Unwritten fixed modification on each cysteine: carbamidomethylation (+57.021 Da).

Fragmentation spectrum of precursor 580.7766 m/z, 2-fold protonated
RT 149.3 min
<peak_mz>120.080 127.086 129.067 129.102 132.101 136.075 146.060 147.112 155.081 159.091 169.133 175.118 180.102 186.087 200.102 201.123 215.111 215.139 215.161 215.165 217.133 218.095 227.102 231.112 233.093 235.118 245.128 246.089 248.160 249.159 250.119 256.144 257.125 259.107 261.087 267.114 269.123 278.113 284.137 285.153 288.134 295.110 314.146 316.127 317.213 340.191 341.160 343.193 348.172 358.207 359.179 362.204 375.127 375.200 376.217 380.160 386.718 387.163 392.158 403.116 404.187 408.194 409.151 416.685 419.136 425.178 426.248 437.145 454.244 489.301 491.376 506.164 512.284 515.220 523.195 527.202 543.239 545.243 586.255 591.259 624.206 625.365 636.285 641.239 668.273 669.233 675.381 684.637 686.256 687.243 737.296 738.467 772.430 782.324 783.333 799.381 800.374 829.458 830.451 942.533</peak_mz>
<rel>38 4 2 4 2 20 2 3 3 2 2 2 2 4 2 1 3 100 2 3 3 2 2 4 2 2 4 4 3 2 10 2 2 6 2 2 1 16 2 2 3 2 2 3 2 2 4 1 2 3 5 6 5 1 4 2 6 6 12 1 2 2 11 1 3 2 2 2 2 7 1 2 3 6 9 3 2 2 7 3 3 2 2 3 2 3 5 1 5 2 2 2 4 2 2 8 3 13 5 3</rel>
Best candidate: NYNMYIFPV
P(correct): 0.99
Molecular formula: C56H77N11O14S
Error: +1.2 ppm
Matched intensity: 53%
Bonds covered: 6 of 8
From protein: SPARC (SPARC, P09486)
Protein positions: 223-231
Taxon: Homo sapiens
Measured neutral mass: 1159.539 Da
Specificity: one end was not made by the enzyme
What each peak is:
* 215.139 = y2
* 362.204 = y3
* 278.113 = b2
* 392.158 = b3
* 523.195 = b4
* 686.256 = b5
* 261.087 = b2-NH3
* 375.127 = b3-NH3
* 506.164 = b4-NH3
* 669.233 = b5-NH3
* 782.324 = b6-NH3
* 250.119 = a2
* 217.133 = internal FP-CO
* 218.095 = internal NM-CO
* 245.128 = internal FP
* 246.089 = internal NM
* 267.114 = internal MY-CO
* 295.110 = internal MY
* 408.194 = internal MYI
* 409.151 = internal YNM
* 120.080 = F immonium
* 136.075 = Y immonium

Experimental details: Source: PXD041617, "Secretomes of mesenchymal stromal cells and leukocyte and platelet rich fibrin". The sample comes from Homo sapiens. Recorded for this sample: material: L-PRF conditioned medium; extract: conditioned medium, 3 kDa ultrafiltration. Proteolysis was carried out with trypsin. How were the spectra acquired? On LTQ Orbitrap Elite, using HCD.